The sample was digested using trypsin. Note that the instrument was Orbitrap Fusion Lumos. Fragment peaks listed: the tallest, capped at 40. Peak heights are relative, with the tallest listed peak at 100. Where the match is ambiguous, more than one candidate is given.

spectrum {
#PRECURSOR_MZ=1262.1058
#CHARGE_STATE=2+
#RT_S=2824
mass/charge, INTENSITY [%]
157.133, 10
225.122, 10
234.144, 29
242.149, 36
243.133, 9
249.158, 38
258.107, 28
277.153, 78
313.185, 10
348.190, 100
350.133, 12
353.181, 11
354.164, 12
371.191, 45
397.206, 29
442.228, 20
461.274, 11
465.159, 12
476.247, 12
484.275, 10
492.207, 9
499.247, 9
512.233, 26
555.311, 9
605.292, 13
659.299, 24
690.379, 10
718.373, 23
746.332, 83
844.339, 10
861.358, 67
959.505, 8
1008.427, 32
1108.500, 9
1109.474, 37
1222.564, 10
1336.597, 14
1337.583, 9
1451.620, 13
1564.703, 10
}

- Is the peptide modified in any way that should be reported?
  Yes. The peptide carries the following: deamidation on N15.

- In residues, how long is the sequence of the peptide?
  Length: 21 residues.

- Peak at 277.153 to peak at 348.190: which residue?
  Between the peaks lies a gap of 71.037, matching alanine (A), for which the residue mass is 71.037.

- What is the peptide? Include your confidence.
  IYAIQELQLDNITFN[+0.9840]SFDYSK 0.99

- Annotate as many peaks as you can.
  225.122 (internal-EL-H2O), 234.144 (y2), 242.149 (internal-IQ), 243.133 (internal-EL), 249.158 (a2), 258.107 (internal-QE), 277.153 (b2), 313.185 (internal-AIQ), 348.190 (b3), 350.133 (internal-FN[+0.9840]S), 353.181 (internal-IQE-H2O), 371.191 (internal-IQE), 397.206 (y3), 442.228 (internal-AIQE), 461.274 (b4), 465.159 (internal-N[+0.9840]SFD), 476.247 (internal-YAIQ), 484.275 (internal-IQEL), 499.247 (internal-QELQ), 512.233 (y4), 659.299 (y5), 690.379 (a6), 718.373 (b6), 746.332 (y6), 844.339 (y7-NH3), 861.358 (y7), 1008.427 (y8), 1109.474 (y9), 1222.564 (y10), 1336.597 (y11), 1451.620 (y12), 1564.703 (y13)

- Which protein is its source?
  Putative auto-transporter adhesin head GIN domain-containing protein (Fjoh_0198, A5FNI5), residues 131 to 151.

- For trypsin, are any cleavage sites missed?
  No site was missed.

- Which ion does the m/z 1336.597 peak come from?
  Ion y11 is the peak at m/z 1336.597: the last 11 residues (NITFNSFDYSK), charge 1+.

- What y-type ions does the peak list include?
  y2, y3, y4, y5, y6, y7, y8, y9, y10, y11, y12 and y13.